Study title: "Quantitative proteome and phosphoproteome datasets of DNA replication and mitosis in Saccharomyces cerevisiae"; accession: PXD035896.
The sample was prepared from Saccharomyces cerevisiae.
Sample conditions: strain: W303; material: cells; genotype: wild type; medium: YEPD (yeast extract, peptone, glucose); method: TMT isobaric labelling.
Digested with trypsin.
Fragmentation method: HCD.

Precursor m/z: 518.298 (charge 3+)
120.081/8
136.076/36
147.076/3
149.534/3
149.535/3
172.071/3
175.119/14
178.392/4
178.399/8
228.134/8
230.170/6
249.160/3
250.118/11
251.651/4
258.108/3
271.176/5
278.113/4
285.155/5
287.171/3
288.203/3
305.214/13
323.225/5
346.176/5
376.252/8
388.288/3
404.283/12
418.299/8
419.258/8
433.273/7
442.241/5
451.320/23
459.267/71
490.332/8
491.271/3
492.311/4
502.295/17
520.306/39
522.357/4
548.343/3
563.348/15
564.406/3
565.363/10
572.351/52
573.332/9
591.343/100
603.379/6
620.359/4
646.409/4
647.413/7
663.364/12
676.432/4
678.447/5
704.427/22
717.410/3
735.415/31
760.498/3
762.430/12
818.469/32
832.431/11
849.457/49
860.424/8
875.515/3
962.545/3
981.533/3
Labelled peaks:
175.12 → y1
288.20 → y2
459.27 → y4
572.35 → y5
735.42 → y6
849.46 → y7
962.55 → y8
376.25 → b1
433.27 → b2
520.31 → b3
591.34 → b4
704.43 → b5
818.47 → b6
981.53 → b7
271.18 → y2-NH3
442.24 → y4-NH3
832.43 → y7-NH3
502.30 → b3-H2O
573.33 → b4-H2O
492.31 → a3
563.35 → a4
676.43 → a5
172.07 → GN internal
228.13 → IN internal
250.12 → NY-CO internal
278.11 → NY internal
285.16 → IGN internal
136.08 → Imm-Y
305.21 → intact tag
Peptide: [TMTpro]-AGSAINYIGNIR - 0.99
Molecular formula: C62[13C]7H114N18[15N]2O20
Intensity explained: 73%
Cleavages seen: 10 of 11
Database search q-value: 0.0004
Source protein: Homocitrate dehydratase, mitochondrial (ACO2, P39533)
Location: 775-786
Organism: Saccharomyces cerevisiae
Measured neutral mass: 1551.872 Da
Stretches of unproven order: G9-N10